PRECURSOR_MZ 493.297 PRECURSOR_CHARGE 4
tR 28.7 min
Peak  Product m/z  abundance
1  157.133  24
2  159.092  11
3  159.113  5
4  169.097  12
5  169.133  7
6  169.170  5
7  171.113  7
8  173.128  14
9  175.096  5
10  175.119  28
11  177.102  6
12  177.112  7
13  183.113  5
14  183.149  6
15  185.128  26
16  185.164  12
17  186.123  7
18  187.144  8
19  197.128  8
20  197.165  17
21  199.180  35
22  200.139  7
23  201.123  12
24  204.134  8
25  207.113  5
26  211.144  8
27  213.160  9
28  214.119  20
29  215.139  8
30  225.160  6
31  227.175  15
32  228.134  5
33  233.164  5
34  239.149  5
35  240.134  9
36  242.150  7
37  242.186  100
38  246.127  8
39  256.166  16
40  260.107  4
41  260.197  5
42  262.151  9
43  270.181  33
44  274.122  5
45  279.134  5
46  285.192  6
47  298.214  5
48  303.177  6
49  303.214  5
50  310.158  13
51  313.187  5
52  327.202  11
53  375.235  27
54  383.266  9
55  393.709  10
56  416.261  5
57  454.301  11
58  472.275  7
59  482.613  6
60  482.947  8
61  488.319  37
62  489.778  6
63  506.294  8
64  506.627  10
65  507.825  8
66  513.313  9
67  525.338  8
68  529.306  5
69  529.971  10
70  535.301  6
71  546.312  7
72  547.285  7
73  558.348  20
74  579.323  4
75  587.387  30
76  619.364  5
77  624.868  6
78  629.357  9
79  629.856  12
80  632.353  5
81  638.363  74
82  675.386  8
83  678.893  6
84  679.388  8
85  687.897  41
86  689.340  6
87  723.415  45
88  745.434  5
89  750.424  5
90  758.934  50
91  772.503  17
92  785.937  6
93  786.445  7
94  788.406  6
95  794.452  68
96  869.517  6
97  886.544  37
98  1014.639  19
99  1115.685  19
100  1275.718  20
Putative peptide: [Carbamidomethyl]-VLIAAAVC[Carbamidomethyl]TKNGKVILSR - 55%
Neutral mass: 1969.159 Da
Assignments:
ion	m/z
internal IA-28	157.13
internal AV	171.11
internal LS-28	173.13
y1	175.12
internal LS-18	183.11
internal IA	185.13
internal VI-28	185.16
internal GK	186.12
internal LI-28	199.18
internal LS	201.12
internal VI	213.16
internal AAA	214.12
internal LI	227.18
internal AAV	242.15
a2	242.19
internal IAA	256.17
internal VC[Carbamidomethyl]	260.11
y2	262.15
b2	270.18
y5-18^2+	285.19
internal LIA	298.21
internal AAAV	313.19
internal IAAA	327.20
y3	375.24
b3	383.27
b4	454.30
y13^3+	482.61
y13^3+ M+1	482.95
y4	488.32
y14^3+	506.29
y14^3+ M+1	506.63
y9^2+	507.83
b5	525.34
y15^3+	529.97
y10^2+	558.35
y5	587.39
y11-18^2+	629.36
y11-17^2+	629.86
y11^2+	638.36
y12-18^2+	678.89
y12-17^2+	679.39
y12^2+	687.90
y13^2+	723.42
y14-17^2+	750.42
y14^2+	758.93
y7	772.50
y15-17^2+	785.94
y15-17^2+ M+1	786.45
y15^2+	794.45
y8-17	869.52
y8	886.54
y9	1014.64
y10	1115.69
y11	1275.72

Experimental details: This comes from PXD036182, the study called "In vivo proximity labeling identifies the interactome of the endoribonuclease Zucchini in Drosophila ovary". Material from Drosophila melanogaster was analysed. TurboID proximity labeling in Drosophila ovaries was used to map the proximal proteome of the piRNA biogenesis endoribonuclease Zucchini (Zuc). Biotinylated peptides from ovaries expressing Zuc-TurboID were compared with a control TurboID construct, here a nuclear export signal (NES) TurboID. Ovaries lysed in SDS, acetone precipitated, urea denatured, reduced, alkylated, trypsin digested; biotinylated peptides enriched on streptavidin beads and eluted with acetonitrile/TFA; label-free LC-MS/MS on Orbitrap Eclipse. The sample: material: ovary; genotype: transgenic Zucchini-TurboID; treatment: bait: Zucchini-TurboID; extract: streptavidin-enriched biotinylated peptides. Proteins were digested with trypsin. Acquired on Orbitrap Eclipse with HCD.